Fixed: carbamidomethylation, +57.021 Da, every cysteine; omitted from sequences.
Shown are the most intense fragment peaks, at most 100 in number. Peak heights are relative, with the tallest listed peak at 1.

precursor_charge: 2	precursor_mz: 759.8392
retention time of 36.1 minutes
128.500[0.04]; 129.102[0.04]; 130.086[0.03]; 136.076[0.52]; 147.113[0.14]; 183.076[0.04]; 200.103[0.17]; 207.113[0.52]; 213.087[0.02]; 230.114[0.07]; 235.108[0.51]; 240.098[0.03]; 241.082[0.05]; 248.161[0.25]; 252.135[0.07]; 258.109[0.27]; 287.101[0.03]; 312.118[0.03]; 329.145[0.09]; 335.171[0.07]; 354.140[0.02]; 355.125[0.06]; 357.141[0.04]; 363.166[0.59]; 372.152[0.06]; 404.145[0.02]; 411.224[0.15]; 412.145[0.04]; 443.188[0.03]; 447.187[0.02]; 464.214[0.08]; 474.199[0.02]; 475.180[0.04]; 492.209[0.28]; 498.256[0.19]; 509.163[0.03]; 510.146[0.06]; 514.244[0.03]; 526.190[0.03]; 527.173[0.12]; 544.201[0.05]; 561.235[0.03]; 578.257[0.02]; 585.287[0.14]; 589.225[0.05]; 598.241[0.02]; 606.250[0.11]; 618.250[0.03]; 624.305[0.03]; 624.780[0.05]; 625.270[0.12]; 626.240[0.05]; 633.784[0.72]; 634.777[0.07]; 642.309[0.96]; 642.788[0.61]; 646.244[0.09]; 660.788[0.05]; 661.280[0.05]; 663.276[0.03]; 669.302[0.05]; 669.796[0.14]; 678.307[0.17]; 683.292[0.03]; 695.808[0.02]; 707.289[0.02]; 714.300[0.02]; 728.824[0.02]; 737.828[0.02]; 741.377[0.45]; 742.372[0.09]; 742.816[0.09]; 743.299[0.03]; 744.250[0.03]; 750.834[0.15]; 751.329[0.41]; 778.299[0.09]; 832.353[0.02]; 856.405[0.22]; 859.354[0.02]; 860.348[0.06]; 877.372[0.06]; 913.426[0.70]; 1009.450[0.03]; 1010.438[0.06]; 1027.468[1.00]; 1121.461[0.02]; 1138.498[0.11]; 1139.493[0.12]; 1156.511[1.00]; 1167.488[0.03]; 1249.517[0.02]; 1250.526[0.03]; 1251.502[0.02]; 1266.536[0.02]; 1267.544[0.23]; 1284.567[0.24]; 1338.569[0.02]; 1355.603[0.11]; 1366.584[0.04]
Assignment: YAQENGDVGSSYTK
Probability correct: 0.99
Other contenders: n/a
Modifications: none | Chemical formula: C64H95N17O26 | Bond coverage: 13 of 13 | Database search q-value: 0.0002 | Taxon: Schizosaccharomyces pombe
Matched peaks: 147.113 = y1; 248.161 = y2; 411.224 = y3; 498.256 = y4; 585.287 = y5; 642.309 = y6; 741.377 = y7; 856.405 = y8; 913.426 = y9; 1027.468 = y10; 1156.511 = y11; 1284.567 = y12; 642.788 = y12^2; 1355.603 = y13; 678.307 = y13^2; 235.108 = b2; 363.166 = b3; 492.209 = b4; 606.250 = b5; 663.276 = b6; 778.299 = b7; 877.372 = b8; 129.102 = y1-18; 130.086 = y1-17; 1009.450 = y10-18; 1010.438 = y10-17; 1138.498 = y11-18; 1139.493 = y11-17; 1267.544 = y12-17; 633.784 = y12-18^2; 1338.569 = y13-17; 669.302 = y13-18^2; 669.796 = y13-17^2; 474.199 = b4-18; 475.180 = b4-17; 589.225 = b5-17; 646.244 = b6-17; 859.354 = b8-18; 860.348 = b8-17; 207.113 = a2; 335.171 = a3; 464.214 = a4; 578.257 = a5; 750.834 = p-18^2; 751.329 = p-17^2; 200.103 = int AQ; 230.114 = int QE-28; 240.098 = int QE-18; 258.109 = int QE; 329.145 = int AQE; 354.140 = int QEN-18; 372.152 = int QEN; 443.188 = int AQEN; 136.076 = Imm-Y

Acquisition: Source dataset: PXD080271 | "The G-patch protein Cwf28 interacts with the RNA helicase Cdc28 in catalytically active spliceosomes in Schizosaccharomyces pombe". Sample organism: Schizosaccharomyces pombe. Conditions of this sample: strain: h- cwf28-TAP::KanMX4; genotype: Cwf28 C-terminally TAP-tagged; material: tandem affinity purification eluate from cells; treatment: bait: Cwf28-TAP; medium: YE + 5S, 32 °C; extract: tandem affinity purification, tryptic digest. Proteolysis: trypsin. Which instrument and fragmentation? LTQ Orbitrap Elite and HCD.